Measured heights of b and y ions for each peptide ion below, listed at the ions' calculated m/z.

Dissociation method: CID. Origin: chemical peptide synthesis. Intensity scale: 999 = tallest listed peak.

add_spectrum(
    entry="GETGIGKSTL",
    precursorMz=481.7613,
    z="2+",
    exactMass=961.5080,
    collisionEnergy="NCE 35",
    x=np.array([187.071, 233.150, 253.153, 288.119, 309.695, 320.182, 322.174, 338.205, 345.140, 388.729, 416.214, 448.277, 453.251, 458.225, 505.298, 515.246, 618.382, 643.341, 675.404, 730.373, 776.451, 831.421]),
    height=np.array([116, 49, 2, 135, 10, 52, 1, 4, 54, 376, 79, 80, 8, 563, 999, 48, 133, 101, 308, 77, 317, 338]),
    annotation=["b2", "y2", "y5++", "b3", "y6++", "y3", "b7++", "y7++", "b4", "y8++", "b9++", "y4", "y9++", "b5", "y5", "b6", "y6", "b7", "y7", "b8", "y8", "b9"]
)

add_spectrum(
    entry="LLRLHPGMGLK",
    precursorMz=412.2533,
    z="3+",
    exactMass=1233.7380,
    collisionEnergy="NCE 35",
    x=np.array([147.113, 159.113, 192.142, 227.175, 253.144, 260.197, 301.670, 317.213, 317.218, 365.740, 370.200, 383.277, 394.250, 426.742, 448.259, 459.771, 488.281, 496.361, 505.280, 544.823, 561.334, 602.333, 633.419, 730.472, 739.392, 787.494, 918.534, 975.556]),
    height=np.array([40, 17, 1, 7, 1, 13, 999, 247, 247, 16, 8, 6, 42, 2, 22, 24, 291, 26, 138, 248, 46, 203, 498, 2, 2, 1, 1, 3]),
    annotation=["y1", "y3++", "b3++", "b2", "y5++", "y2", "y6++", "b5++", "y3", "b6++", "y7++", "b3", "b7++", "y8++", "y4", "b8++", "b9++", "b4", "y5", "b10++", "y10++", "y6", "b5", "b6", "y7", "b7", "b8", "b9"]
)

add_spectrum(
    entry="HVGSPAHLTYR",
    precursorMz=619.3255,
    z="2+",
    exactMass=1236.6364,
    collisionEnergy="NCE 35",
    x=np.array([175.119, 237.135, 275.143, 294.156, 338.182, 343.672, 345.190, 381.188, 400.214, 429.235, 439.230, 450.738, 472.751, 478.241, 501.262, 532.270, 549.278, 550.796, 552.314, 686.337, 689.373, 760.410, 799.421, 857.463, 900.469, 944.495, 1001.516, 1063.532, 1100.585]),
    height=np.array([4, 241, 2, 7, 9, 4, 7, 66, 6, 30, 35, 3, 8, 5, 21, 5, 23, 225, 45, 24, 36, 12, 28, 314, 7, 64, 999, 18, 93]),
    annotation=["y1", "b2", "b6++", "b3", "y2", "b7++", "y5++", "b4", "b8++", "y7++", "y3", "b9++", "y8++", "b5", "y9++", "b10++", "b6", "y10++", "y4", "b7", "y5", "y6", "b8", "y7", "b9", "y8", "y9", "b10", "y10"]
)

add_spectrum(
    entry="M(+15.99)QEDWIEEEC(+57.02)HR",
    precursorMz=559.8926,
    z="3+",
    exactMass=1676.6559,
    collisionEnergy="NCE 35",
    x=np.array([156.593, 175.119, 236.608, 276.101, 301.129, 312.178, 365.650, 405.144, 430.172, 472.209, 486.714, 520.171, 579.753, 601.251, 637.267, 701.788, 706.250, 730.294, 752.279, 765.818, 819.334, 859.336, 948.377, 972.420, 1077.419, 1158.500, 1206.462, 1366.493]),
    height=np.array([2, 37, 38, 130, 41, 73, 137, 61, 277, 180, 403, 83, 345, 205, 999, 899, 235, 331, 43, 212, 120, 328, 53, 37, 12, 1, 6, 2]),
    annotation=["y2++", "y1", "y3++", "b2", "y4++", "y2", "y5++", "b3", "y6++", "y3", "y7++", "b4", "y8++", "y4", "y9++", "y10++", "b5", "y5", "b11++", "y11++", "b6", "y6", "b7", "y7", "b8", "y8", "b9", "b10"]
)

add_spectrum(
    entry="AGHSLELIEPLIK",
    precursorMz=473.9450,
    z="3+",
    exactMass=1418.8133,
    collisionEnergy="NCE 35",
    x=np.array([129.066, 133.566, 147.113, 177.082, 233.624, 300.192, 353.157, 354.687, 373.281, 413.276, 466.241, 470.334, 477.797, 524.277, 534.339, 595.283, 599.376, 637.361, 646.385, 674.895, 708.367, 712.460, 821.452, 825.544, 950.494, 954.587, 1047.547, 1067.671, 1160.631]),
    height=np.array([1, 1, 32, 1, 3, 12, 8, 10, 21, 365, 8, 1, 3, 31, 5, 328, 999, 77, 4, 3, 678, 509, 83, 89, 17, 1, 2, 1, 8]),
    annotation=["b2", "b3++", "y1", "b4++", "b5++", "y5++", "b4", "b7++", "y3", "y7++", "b5", "y4", "y8++", "b10++", "y9++", "b6", "y5", "b12++", "y11++", "y12++", "b7", "y6", "b8", "y7", "b9", "y8", "b10", "y9", "b11"]
)

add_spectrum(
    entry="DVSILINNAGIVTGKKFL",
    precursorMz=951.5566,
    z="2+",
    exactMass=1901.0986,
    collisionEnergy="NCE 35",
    x=np.array([279.170, 302.135, 407.265, 415.219, 517.324, 528.303, 535.360, 574.345, 592.382, 631.367, 641.387, 687.909, 693.429, 744.451, 748.428, 755.430, 792.498, 800.993, 844.509, 869.473, 886.009, 894.043, 905.582, 940.510, 962.603, 997.531, 1033.641, 1110.615, 1147.683, 1209.684, 1261.726, 1310.731, 1367.753, 1374.810, 1487.894, 1495.848, 1600.979, 1623.943, 1688.010]),
    height=np.array([33, 65, 186, 179, 26, 258, 67, 27, 201, 57, 105, 92, 546, 236, 60, 75, 516, 173, 606, 170, 616, 835, 157, 176, 218, 72, 242, 112, 297, 250, 999, 56, 22, 629, 370, 22, 24, 41, 28]),
    annotation=["y2", "b3", "y3", "b4", "y10++", "b5", "y4", "y11++", "y5", "y12++", "b6", "y13++", "y6", "y14++", "b15++", "b7", "y7", "y15++", "y16++", "b8", "b17++", "y17++", "y8", "b9", "y9", "b10", "y10", "b11", "y11", "b12", "y12", "b13", "b14", "y13", "y14", "b15", "y15", "b16", "y16"]
)

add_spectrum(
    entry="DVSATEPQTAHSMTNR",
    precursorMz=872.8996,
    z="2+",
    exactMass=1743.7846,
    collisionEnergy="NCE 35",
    x=np.array([289.162, 302.135, 373.172, 390.210, 459.217, 474.219, 521.250, 523.246, 569.262, 571.772, 603.262, 608.282, 678.298, 686.817, 700.315, 722.336, 745.341, 765.852, 785.844, 815.386, 816.378, 828.373, 917.426, 1000.458, 1045.484, 1137.517, 1142.537, 1224.549, 1271.580, 1355.590, 1372.627, 1443.665, 1456.637, 1570.680]),
    height=np.array([16, 8, 15, 8, 5, 7, 109, 40, 11, 123, 59, 206, 39, 67, 50, 51, 123, 145, 58, 276, 81, 184, 89, 16, 63, 44, 999, 56, 119, 10, 34, 20, 14, 32]),
    annotation=["y2", "b3", "b4", "y3", "y8++", "b5", "y4", "y9++", "b11++", "y10++", "b6", "y5", "b13++", "y12++", "b7", "y13++", "y6", "y14++", "b15++", "y15++", "y7", "b8", "y8", "b10", "y9", "b11", "y10", "b12", "y11", "b13", "y12", "y13", "b14", "b15"]
)

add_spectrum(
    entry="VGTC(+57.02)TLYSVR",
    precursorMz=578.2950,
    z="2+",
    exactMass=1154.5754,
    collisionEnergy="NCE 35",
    x=np.array([175.119, 258.145, 274.187, 319.187, 361.219, 369.711, 418.175, 449.726, 500.250, 519.223, 524.283, 528.761, 632.307, 637.367, 738.414, 795.371, 882.403, 898.445, 981.471, 999.493, 1056.514]),
    height=np.array([73, 83, 97, 123, 497, 10, 75, 130, 585, 26, 999, 92, 118, 363, 593, 114, 23, 278, 42, 55, 129]),
    annotation=["y1", "b3", "y2", "y5++", "y3", "y6++", "b4", "y7++", "y8++", "b5", "y4", "y9++", "b6", "y5", "y6", "b7", "b8", "y7", "b9", "y8", "y9"]
)

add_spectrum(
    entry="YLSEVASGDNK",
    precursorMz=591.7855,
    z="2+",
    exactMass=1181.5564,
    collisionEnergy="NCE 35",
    x=np.array([261.156, 277.155, 296.140, 364.187, 376.183, 410.196, 433.204, 453.712, 493.229, 510.254, 520.236, 663.335, 690.342, 750.367, 807.388, 819.384, 906.416, 922.415, 1019.500, 1036.458]),
    height=np.array([73, 199, 1, 47, 31, 5, 127, 9, 65, 5, 234, 127, 180, 48, 18, 90, 999, 62, 20, 15]),
    annotation=["y2", "b2", "y6++", "b3", "y3", "y8++", "y4", "y9++", "b4", "y10++", "y5", "b6", "y7", "b7", "b8", "y8", "y9", "b9", "y10", "b10"]
)

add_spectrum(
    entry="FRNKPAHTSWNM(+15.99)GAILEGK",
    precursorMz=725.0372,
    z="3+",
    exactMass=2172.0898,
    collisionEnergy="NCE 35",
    x=np.array([204.134, 304.177, 322.187, 333.177, 344.205, 418.220, 426.235, 446.261, 474.745, 476.759, 520.275, 546.315, 559.345, 567.784, 611.300, 613.315, 630.382, 643.367, 661.824, 670.336, 687.404, 714.405, 730.354, 743.854, 765.872, 772.365, 807.883, 814.398, 834.439, 851.464, 878.446, 920.967, 935.467, 948.482, 952.511, 985.489, 1013.999, 1039.543, 1134.561, 1221.593, 1322.641, 1530.737, 1543.722]),
    height=np.array([14, 21, 11, 65, 22, 76, 205, 179, 42, 136, 151, 163, 100, 102, 67, 256, 128, 157, 287, 282, 417, 336, 31, 98, 113, 75, 145, 280, 129, 190, 133, 252, 119, 244, 70, 999, 116, 58, 141, 99, 70, 3, 4]),
    annotation=["y2", "b2", "b5++", "y3", "y7++", "b3", "b7++", "y4", "y9++", "b8++", "b9++", "b4", "y5", "y10++", "y11++", "b10++", "y6", "b5", "y12++", "b11++", "y7", "b6", "y13++", "b12++", "y14++", "b13++", "b14++", "y15++", "y8", "b7", "y16++", "b16++", "y17++", "y9", "b8", "b17++", "b18++", "b9", "y10", "y11", "y12", "y14", "b13"]
)

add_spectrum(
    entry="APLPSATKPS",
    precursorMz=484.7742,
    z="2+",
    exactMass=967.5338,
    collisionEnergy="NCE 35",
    x=np.array([169.097, 203.103, 282.181, 295.661, 331.198, 344.187, 379.234, 400.729, 432.245, 432.253, 449.256, 466.266, 503.282, 537.303, 590.314, 638.351, 687.367, 766.446, 800.451, 897.504]),
    height=np.array([93, 60, 196, 3, 20, 208, 14, 300, 37, 37, 89, 16, 19, 14, 58, 16, 999, 108, 97, 4]),
    annotation=["b2", "y2", "b3", "y6++", "y3", "y7++", "b4", "y8++", "y4", "b9++", "y9++", "b5", "y5", "b6", "y6", "b7", "y7", "b8", "y8", "y9"]
)